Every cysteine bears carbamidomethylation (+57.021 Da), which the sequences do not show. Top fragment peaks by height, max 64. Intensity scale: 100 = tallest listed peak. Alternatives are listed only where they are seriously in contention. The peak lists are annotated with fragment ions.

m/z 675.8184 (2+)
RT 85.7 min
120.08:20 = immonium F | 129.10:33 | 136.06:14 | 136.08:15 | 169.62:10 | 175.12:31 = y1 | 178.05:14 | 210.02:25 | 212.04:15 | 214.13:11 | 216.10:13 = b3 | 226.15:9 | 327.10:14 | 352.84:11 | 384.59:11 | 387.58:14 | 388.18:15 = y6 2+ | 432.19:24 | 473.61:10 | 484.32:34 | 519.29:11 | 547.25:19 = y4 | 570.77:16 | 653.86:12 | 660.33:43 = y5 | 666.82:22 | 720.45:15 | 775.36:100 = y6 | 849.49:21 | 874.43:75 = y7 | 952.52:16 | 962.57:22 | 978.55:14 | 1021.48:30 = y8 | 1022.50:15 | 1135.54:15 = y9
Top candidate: GGTNFVDIENER (confident)
Mods: none
Formula: C56H87N17O22
Explained intensity: 46%
Bond coverage: 7 of 11
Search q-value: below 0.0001
Measured neutral mass: 1349.622 Da
Order not shown by the fragments: G1-T3, E9-E11

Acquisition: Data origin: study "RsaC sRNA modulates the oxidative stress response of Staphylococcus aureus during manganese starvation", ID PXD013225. Source species: Staphylococcus aureus. Sample conditions: material: cytoplasmic proteins; method: label-free nanoLC-MS/MS. Proteins were subjected to digestion with trypsin.